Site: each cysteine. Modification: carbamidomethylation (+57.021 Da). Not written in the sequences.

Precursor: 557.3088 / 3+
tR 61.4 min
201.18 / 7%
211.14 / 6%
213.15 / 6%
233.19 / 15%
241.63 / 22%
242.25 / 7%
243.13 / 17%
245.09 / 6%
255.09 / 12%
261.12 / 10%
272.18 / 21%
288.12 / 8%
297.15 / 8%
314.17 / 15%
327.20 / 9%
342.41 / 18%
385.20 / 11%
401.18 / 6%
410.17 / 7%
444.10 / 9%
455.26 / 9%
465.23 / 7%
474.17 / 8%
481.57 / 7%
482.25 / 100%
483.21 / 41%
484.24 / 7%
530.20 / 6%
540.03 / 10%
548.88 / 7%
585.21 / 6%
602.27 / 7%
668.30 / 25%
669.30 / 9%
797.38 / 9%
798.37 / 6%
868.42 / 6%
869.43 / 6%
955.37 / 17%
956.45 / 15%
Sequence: GANVLFISAEWPLPR (confidence 0.99)
Modifications: none
Error: +3.5 ppm
Matched intensity: 64%
Bonds covered: 10 of 14
Source protein: 2-oxoglutaramate amidase (mtnU, O31664)
Order not fixed by the main ion series: G1-N3, V4-L5, P14-R15
Peak assignments: 482.25 (y4), 483.21 (y4 isotope), 668.30 (y5), 241.63 (y4++), 272.18 (y2), 955.37 (y8), 243.13 (b3), 314.17 (a4), 255.09 (y2-NH3), 385.20 (y3), 797.38 (y6), 455.26 (b5), 669.30 (y5 isotope), 465.23 (y4-NH3), 602.27 (b6), 585.21 (b6-NH3), 868.42 (y7), 798.37 (y6 isotope)

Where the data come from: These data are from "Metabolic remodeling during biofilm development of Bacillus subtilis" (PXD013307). The sample was taken from Bacillus subtilis subsp. subtilis NCIB 3610 = ATCC 6051 = DSM 10. Proteolysis was carried out with trypsin. Fragmentation: HCD. The fragment scans are low resolution (about ±0.5 m/z).